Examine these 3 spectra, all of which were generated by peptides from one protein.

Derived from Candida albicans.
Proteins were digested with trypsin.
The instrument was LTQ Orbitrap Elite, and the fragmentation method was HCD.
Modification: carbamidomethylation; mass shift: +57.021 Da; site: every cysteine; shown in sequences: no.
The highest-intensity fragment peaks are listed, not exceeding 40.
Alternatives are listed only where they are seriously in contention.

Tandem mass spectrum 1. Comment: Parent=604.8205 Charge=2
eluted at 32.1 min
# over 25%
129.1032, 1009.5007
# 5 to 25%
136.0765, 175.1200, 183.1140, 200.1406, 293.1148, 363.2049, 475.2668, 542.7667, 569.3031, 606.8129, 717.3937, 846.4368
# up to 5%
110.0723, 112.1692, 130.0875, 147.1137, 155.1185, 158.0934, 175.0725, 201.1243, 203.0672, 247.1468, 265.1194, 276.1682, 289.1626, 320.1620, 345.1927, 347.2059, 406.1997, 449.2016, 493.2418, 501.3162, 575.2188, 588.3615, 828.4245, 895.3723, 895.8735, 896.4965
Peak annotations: 136.0765 Y immonium; 158.0934 y1-NH3; 175.1200 y1; 183.1140 b2-NH3; 200.1406 b2; 265.1194 internal YE-CO; 276.1682 y2; 293.1148 internal YE; 345.1927 b3-H2O; 347.2059 y3; 363.2049 b3; 406.1997 internal YEL; 475.2668 y4; 569.3031 y9(2+); 717.3937 y6; 828.4245 y7-H2O; 846.4368 y7; 1009.5007 y8
Proposed peptide: AKYELEQATR (very strong, 99%)

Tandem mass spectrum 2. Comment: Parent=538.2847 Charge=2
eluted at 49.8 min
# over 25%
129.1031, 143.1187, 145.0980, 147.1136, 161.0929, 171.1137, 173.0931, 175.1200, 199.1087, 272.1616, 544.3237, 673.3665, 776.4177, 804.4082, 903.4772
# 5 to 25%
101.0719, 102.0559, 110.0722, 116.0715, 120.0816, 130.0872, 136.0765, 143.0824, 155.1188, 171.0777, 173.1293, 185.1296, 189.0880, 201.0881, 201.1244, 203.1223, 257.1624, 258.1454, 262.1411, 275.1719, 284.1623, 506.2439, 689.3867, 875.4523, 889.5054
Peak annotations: 101.0719 Q immonium; 102.0559 E immonium; 145.0980 a2; 173.0931 b2; 175.1200 y1; 272.1616 b3; 544.3237 y5; 673.3665 y6; 804.4082 y7; 903.4772 y8
Proposed peptide: TAVMEGLAQR (very strong, 99%)

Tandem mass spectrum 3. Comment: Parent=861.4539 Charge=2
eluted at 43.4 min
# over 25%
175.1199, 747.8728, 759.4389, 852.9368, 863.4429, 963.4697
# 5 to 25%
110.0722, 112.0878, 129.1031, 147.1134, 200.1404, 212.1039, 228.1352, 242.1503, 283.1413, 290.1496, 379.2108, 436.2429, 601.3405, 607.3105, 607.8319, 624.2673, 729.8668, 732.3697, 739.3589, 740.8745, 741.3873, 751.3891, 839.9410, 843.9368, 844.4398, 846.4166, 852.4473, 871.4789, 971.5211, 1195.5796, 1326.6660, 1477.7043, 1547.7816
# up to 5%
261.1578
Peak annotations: 110.0722 H immonium; 112.0878 R-NH3 immonium; 175.1199 y1; 242.1503 b2; 290.1496 y2; 379.2108 b3; 607.8319 y11(2+); 732.3697 y13-NH3(2+); 751.3891 b6; 759.4389 y7; 852.4473 precursor-H2O(2+); 852.9368 precursor-NH3(2+); 963.4697 b8; 971.5211 y9; 1326.6660 y12-NH3; 1547.7816 b14
Proposed peptide: LQHESRPDAIATLDR (very strong, 99%)

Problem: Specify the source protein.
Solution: Heat shock protein 78, mitochondrial (HSP78, Q96UX5).

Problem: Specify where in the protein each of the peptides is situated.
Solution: TAVMEGLAQR (140-149), LQHESRPDAIATLDR (330-344), AKYELEQATR (409-418).

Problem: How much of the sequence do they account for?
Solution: 4%, that is 35 of 812 residues.